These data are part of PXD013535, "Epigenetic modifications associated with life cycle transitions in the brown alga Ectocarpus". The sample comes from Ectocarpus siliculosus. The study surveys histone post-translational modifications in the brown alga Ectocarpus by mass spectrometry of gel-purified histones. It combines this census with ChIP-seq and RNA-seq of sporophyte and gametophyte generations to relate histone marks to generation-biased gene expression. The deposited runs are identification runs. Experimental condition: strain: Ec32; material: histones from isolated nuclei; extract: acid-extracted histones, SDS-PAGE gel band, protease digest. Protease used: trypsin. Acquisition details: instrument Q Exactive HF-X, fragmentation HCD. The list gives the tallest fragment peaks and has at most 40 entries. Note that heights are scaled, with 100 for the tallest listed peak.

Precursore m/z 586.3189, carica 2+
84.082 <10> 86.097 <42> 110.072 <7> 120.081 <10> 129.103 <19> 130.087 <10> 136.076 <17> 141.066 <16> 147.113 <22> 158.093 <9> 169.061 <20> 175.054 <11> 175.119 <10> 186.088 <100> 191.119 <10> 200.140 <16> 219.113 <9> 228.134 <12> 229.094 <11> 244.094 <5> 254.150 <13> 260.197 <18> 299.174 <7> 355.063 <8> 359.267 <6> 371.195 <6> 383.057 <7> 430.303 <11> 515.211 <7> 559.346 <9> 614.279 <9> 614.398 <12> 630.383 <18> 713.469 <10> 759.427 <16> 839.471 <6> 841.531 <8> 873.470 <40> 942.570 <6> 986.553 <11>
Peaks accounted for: y1 +K (147.113), y2 +I (260.197), y3 +V (359.267), y4 +A (430.303), y5 +E (559.346), y6 +A (630.383), y7 +E (759.427), y8 +N (873.470), y9 +I (986.553), b2 +AN (186.088), b3 +I (299.174), y1-H2O (129.103), y1-NH3 (130.087), b2-NH3 (169.061), a2 (158.093), internal NI-CO (200.140), internal NI (228.134), internal NE (244.094), internal AEAV (371.195), immonium K-NH3 (84.082), immonium L/I (86.097)
Hits:
* ANINEAEAVIK: very strong, 99%
Precursor mass error: -1.0 ppm
Bond coverage: 9 of 10
Protein: Uncharacterized protein (Esi_0011_0154, D8LCQ4)
Position in protein: 387-397
Taxon: Ectocarpus siliculosus
Observed mass: 1170.623 Da
Stretches of unproven order: A1-N2
Likely co-fragmented peptide: NNTQVLINVR, charge 2, m/z 585.83; its peaks: y1 (175.119), b2 (229.094), y5 (614.398), y6 (713.469), y7 (841.531), y8 (942.570)